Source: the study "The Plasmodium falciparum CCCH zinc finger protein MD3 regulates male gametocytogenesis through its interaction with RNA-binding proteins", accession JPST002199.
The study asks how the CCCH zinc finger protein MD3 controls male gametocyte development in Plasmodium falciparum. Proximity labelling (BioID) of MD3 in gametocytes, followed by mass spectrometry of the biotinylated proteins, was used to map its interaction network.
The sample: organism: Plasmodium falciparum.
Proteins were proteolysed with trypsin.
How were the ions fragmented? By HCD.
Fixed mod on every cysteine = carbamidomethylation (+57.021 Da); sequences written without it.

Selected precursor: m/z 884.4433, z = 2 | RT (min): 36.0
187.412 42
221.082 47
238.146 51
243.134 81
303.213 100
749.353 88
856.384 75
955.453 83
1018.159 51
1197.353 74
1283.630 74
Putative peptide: IEEINTLVFMCDKR - probable, 90%
Elemental formula: C76H126N20O24S2
Calculated monoisotopic mass: 1766.8695 Da
Precursor mass error: +1.4 ppm
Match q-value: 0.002
Neutral mass: 1766.872 Da
Order taken from the database: I1-E2, E3-I4, N5-L7, F9-D12, K13-R14
Fragment annotation:
187.412 42 unknown
221.082 47 unknown
238.146 51 unknown
243.134 81 b2
303.213 100 y2
749.353 88 unknown
856.384 75 y6
955.453 83 y7
1018.159 51 unknown
1197.353 74 unknown
1283.630 74 y10